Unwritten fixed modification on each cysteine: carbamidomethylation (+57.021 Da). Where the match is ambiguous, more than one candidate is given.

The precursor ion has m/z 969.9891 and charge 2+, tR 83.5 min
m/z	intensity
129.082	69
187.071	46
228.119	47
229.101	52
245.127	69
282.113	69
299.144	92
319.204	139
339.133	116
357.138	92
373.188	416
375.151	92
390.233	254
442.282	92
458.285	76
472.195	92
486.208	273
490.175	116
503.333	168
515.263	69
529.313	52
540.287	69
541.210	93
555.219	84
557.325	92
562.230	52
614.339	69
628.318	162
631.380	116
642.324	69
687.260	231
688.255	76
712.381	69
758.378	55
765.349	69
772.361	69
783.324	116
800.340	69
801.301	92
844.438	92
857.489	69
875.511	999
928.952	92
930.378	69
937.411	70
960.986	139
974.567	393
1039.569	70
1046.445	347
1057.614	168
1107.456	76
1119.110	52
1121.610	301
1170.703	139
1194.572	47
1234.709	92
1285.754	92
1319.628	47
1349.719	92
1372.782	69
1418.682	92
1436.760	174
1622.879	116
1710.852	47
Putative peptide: QSTGESDLM[Oxidation]VPFQLAATK
Estimated probability: 99%
Error: +12.0 ppm
Matched intensity: 56%
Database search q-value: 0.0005
Neutral mass: 1937.964 Da
Residues whose order the peaks leave open: Q1-E5, P11-F12, Q13-L14, A16-K18
Ions assigned:
internal GE 187.071
y(3) 319.204
b(4)-NH3 357.138
internal PFQ 373.188
internal STGE 375.151
y(4) 390.233
y(6)-NH3 614.339
y(6) 631.380
b(7)-H2O 687.260
b(7)-NH3 688.255
b(8)-H2O 800.340
y(8)-H2O 857.489
y(8) 875.511
precursor-H2O^2 960.986
y(9) 974.567
b(10)-H2O 1046.445
y(10)-CH4SO 1057.614
y(10) 1121.610
y(11)-CH4SO 1170.703
y(11) 1234.709
y(12) 1349.719
y(13) 1436.760

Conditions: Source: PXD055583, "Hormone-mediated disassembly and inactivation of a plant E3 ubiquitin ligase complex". The sample comes from Arabidopsis thaliana. The study asks how the hormone abscisic acid (ABA) stabilizes its receptor PYL8 by affecting the assembly of CRL4-CDDD E3 ubiquitin ligase complexes and their association with the COP9 signalosome (CSN) in Arabidopsis. Proteomic analysis was used to identify proteins associated with these complexes. Protease used: trypsin. Instrument = TripleTOF 5600.